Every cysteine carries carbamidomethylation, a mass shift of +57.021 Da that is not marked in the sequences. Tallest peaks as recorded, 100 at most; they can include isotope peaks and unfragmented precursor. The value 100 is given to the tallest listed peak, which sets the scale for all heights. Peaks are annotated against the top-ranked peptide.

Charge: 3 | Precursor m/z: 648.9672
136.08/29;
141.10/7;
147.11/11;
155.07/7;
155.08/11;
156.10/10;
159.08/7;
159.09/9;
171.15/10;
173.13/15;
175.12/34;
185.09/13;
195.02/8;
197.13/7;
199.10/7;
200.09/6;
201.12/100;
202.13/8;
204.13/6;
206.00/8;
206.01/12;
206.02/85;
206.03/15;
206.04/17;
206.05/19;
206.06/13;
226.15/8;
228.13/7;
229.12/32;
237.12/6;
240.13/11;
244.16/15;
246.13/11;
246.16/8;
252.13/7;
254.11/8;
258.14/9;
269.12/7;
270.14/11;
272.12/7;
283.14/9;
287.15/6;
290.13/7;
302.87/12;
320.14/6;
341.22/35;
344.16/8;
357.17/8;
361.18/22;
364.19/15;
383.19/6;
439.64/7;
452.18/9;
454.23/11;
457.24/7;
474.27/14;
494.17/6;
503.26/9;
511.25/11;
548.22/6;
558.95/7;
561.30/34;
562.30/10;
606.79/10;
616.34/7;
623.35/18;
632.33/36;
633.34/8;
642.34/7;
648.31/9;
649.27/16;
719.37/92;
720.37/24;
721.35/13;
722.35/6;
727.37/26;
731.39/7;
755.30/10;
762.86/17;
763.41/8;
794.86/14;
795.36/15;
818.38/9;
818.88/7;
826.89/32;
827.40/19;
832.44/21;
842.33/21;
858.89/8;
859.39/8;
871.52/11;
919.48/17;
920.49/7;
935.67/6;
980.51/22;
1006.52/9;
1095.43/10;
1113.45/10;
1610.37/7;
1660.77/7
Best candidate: unknown
Measured neutral mass: 1943.880 Da

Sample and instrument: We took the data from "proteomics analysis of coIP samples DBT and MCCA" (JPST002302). The biological material was derived from Mus musculus. Recorded for this sample: genotype: wild type; treatment: anti-DBT antibody pull-down. Enzyme used for proteolysis: trypsin. The mass spectrometer used was Q Exactive, with HCD as the fragmentation method.